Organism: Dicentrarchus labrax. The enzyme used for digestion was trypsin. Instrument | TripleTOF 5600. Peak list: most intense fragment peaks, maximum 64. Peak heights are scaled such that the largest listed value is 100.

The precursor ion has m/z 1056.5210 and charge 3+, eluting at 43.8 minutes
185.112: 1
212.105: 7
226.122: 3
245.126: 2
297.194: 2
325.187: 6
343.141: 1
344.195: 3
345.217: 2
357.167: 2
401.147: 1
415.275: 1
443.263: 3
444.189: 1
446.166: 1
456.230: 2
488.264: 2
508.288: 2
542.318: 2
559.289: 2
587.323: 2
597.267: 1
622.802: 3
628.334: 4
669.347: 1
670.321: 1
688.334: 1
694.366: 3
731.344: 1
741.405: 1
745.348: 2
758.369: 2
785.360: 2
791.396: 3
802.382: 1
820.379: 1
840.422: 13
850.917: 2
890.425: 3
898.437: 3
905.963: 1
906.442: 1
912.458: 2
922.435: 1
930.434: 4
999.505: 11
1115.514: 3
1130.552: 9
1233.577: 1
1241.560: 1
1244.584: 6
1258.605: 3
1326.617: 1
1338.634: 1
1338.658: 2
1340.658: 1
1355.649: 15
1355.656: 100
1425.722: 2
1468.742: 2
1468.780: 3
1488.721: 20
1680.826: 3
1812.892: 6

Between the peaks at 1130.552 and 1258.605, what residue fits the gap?
Difference 128.053, in line with glutamine (Q) (residue mass 128.059).

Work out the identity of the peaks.
508.288: y4
694.366: y5 +W
999.505: y8 +SAF
1130.552: y9 +M
1258.605: y10 +Q
1355.656: y11 +P
1468.742: y12 +I
840.422: y14^2 +PN
1340.658: y23^2
731.344: b7
802.382: b8 +A
930.434: b9 +Q
1244.584: b12 +KGE
622.802: b12^2
1488.721: b14 +IM
1812.892: b17 +PNI
1338.634: y11-NH3
785.360: b8-NH3
898.437: b17-NH3^2
212.105: int(PN)
325.187: int(PNI)
343.141: int(MPN)
444.189: int(PQMS)
456.230: int(IMPN)

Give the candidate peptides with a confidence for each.
IAATMENAQKGEIMPNIPQMSAFWYAVR
Confidence: 0.99

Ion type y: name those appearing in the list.
y4, y5, y8, y9, y10, y11, y12, y14 and y23.

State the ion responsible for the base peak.
m/z 1355.656 is labelled y11, which refers to the last 11 residues (PQMSAFWYAVR), charge 1+.

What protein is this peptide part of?
Maltose/maltodextrin-binding periplasmic protein (malE, P0AEX9, Escherichia coli), residues 343 to 370.